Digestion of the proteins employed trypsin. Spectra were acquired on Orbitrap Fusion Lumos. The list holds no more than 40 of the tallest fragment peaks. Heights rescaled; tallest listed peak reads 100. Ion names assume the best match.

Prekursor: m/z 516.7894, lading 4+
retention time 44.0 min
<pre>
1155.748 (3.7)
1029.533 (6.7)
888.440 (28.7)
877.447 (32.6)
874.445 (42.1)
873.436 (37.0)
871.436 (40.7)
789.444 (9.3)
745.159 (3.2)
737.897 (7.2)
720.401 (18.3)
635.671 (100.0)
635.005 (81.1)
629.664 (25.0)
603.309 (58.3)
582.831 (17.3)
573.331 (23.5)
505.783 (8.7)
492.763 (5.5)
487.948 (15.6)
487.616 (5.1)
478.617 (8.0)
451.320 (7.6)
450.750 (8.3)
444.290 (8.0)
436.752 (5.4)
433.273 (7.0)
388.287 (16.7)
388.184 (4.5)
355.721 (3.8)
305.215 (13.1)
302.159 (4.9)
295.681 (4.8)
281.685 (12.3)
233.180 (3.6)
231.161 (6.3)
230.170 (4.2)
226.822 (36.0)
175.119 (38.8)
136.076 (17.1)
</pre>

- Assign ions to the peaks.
  175.119 is y1, 603.309 is y5, 302.159 is y5++, 582.831 is y7++, 737.897 is y9++, 231.161 is b1++, 295.681 is b2++, 450.750 is b4++, 1029.533 is b5, 487.948 is b6+++, 388.184 is y3-NH3, 573.331 is b2-NH3, 720.401 is b3-NH3, 136.076 is Imm-Y, 305.215 is cleaved tag

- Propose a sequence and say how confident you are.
  (+304.21)-REFYEK(+304.21)PTTER - firm

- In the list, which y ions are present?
  y1, y5, y7 and y9.

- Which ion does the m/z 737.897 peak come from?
  The peak at m/z 737.897 comes from y9++, that is, the last 9 residues (FYEKPTTER), charge 2+.

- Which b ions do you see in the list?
  b1, b2, b4, b5 and b6.